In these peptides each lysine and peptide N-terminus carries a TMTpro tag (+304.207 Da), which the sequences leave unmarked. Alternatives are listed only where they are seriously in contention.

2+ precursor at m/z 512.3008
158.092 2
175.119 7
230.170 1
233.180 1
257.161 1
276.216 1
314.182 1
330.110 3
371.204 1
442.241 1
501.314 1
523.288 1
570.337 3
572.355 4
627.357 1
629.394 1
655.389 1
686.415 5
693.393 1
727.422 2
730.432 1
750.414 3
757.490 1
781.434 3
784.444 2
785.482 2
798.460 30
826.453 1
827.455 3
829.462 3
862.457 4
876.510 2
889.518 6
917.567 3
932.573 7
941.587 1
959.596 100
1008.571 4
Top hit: M[Oxidation]AGIGVR - probable
Precursor mass error: +0.3 ppm; Explained intensity: 14%; From protein: Keratin, type I cytoskeletal 15 (Krt15, Q61414); Taxon: Mus musculus; Precursor neutral mass: 1022.587 Da
Marked peaks: 158.092 [y1-NH3] | 175.119 [y1] | 257.161 [y2-NH3] | 314.182 [y3-NH3] | 501.314 [y5] | 523.288 [b2] | 572.355 [y6] | 629.394 [b4-CH4SO] | 686.415 [b5-CH4SO] | 693.393 [b4] | 750.414 [b5] | 785.482 [b6-CH4SO]

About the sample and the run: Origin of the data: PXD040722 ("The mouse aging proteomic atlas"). The biological material was derived from Mus musculus. The proteins underwent trypsin digestion. Instrument for these spectra: Orbitrap Fusion Lumos.